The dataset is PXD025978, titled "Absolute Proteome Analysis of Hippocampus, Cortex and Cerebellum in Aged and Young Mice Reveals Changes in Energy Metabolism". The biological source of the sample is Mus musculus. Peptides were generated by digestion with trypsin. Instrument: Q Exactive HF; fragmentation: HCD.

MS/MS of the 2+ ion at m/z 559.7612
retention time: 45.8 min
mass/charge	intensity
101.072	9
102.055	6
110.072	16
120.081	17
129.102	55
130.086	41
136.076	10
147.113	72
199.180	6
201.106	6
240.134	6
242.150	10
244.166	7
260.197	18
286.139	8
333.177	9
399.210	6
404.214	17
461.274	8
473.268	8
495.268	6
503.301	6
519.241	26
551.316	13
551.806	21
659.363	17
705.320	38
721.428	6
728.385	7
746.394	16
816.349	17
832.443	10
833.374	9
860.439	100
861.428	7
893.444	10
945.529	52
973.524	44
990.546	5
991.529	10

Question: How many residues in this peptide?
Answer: 10 residues.

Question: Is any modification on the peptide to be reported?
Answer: Yes, record deamidation on N6.

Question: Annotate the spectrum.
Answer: 101.072 immonium Q; 102.055 immonium E; 129.102 y1-H2O; 130.086 y1-NH3; 147.113 y1; 286.139 b3; 333.177 y3; 404.214 y4; 519.241 y5; 705.320 y6; 816.349 y7-NH3; 833.374 y7

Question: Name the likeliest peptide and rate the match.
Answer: GDLQWN(deam)AGEK [near certain]

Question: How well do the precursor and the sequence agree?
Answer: The theoretical m/z is 559.7593, which gives an error of +3.4 ppm.

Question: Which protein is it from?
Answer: Clathrin coat assembly protein AP180 (Snap91, Q61548), residues 776 to 785.

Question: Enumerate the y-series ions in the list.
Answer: y1, y3, y4, y5, y6 and y7.

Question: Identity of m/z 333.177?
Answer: At m/z 333.177: y3, corresponding to the last 3 residues (GEK), charge 1+.